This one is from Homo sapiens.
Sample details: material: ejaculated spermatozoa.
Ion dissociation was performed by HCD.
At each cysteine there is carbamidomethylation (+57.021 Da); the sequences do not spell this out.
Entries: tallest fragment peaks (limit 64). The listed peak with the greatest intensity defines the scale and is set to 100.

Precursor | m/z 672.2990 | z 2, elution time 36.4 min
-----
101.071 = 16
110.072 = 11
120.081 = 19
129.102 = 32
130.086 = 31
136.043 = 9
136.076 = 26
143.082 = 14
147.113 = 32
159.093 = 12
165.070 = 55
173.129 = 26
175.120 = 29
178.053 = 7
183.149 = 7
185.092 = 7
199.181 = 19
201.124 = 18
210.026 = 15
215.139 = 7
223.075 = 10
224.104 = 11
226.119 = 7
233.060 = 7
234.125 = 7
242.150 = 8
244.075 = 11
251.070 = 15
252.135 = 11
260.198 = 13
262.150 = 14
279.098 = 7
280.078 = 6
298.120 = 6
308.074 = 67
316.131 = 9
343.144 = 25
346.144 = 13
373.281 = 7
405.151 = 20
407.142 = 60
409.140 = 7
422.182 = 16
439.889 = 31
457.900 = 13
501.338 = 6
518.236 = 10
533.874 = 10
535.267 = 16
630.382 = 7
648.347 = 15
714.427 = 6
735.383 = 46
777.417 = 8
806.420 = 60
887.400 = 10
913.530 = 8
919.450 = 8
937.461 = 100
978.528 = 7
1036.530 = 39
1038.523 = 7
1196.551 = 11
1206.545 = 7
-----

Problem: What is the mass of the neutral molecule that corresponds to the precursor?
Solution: First m/z − 1.00728, then × 2: 1342.583 Da.

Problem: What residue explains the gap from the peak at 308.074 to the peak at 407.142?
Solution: The spacing of 99.068 matches valine (V), whose residue mass is 99.068.

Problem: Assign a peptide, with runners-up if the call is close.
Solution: M[+15.9949]CVMASLICSR
ID confidence: 0.99
Alternatives: none in contention

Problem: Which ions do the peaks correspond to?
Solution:
y1 +R: 175.120
y2 +S: 262.150
y3 +C: 422.182
y4 +I: 535.267
y5 +L: 648.347
y6 +S: 735.383
y7 +A: 806.420
y8 +M: 937.461
y9 +V: 1036.530
y10 +C: 1196.551
b2 +M[+15.9949]C: 308.074
b3 +V: 407.142
y3-NH3: 405.151
y4-NH3: 518.236
y8-H2O: 919.450
b2-CH4SO: 244.075
b3-CH4SO: 343.144
a2: 280.078
SL-CO internal: 173.129
SL internal: 201.124

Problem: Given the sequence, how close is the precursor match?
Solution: The theoretical m/z is 672.3006, which gives an error of -2.3 ppm.

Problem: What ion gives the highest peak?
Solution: m/z 937.461 = y8; the last 8 residues (MASLICSR), charge 1+.

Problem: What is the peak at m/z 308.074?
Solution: m/z 308.074 = b2; the first 2 residues (MC), charge 1+.